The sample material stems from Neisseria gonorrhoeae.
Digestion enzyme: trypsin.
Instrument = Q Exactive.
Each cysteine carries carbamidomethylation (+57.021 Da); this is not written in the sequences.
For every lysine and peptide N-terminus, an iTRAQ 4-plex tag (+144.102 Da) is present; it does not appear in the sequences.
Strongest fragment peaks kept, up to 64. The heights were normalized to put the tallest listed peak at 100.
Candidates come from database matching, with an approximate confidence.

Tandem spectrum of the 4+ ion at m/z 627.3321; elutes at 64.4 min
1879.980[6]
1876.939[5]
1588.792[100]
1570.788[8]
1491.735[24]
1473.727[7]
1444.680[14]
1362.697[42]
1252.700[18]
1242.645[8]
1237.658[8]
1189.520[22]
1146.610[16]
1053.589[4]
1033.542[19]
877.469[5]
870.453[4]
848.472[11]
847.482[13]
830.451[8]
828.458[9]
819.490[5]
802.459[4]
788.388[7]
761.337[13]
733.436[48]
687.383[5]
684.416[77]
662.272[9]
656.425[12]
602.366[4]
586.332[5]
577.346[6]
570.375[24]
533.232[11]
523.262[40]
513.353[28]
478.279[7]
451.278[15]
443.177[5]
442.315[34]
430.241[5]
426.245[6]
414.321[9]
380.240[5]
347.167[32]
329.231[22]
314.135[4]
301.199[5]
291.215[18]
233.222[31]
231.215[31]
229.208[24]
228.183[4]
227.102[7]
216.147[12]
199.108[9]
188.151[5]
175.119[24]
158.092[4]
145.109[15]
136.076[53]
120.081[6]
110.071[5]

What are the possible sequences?
ALLAGNYAPESEIKVEADGDR, 99%

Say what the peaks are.
| m/z | ion |
|---|---|
| 175.119 | y1 |
| 347.167 | y3 |
| 533.232 | y5 |
| 662.272 | y6 |
| 761.337 | y7 |
| 1033.542 | y8 |
| 1362.697 | y11 |
| 1491.735 | y12 |
| 1588.792 | y13 |
| 216.147 | b1 |
| 329.231 | b2 |
| 442.315 | b3 |
| 513.353 | b4 |
| 570.375 | b5 |
| 684.416 | b6 |
| 847.482 | b7 |
| 158.092 | y1-17 |
| 1473.727 | y12-18 |
| 1570.788 | y13-18 |
| 830.451 | b7-17 |
| 188.151 | a1 |
| 414.321 | a3 |
| 656.425 | a6 |
| 819.490 | a7 |
| 199.108 | int PE-28 |
| 227.102 | int PE |
| 314.135 | int PES |
| 443.177 | int PESE |
| 602.366 | int SEIK |
| 828.458 | int PESEIK |
| 136.076 | immonium Y |
| 145.109 | intact tag |

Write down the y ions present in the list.
y1, y3, y5, y6, y7, y8, y11, y12 and y13.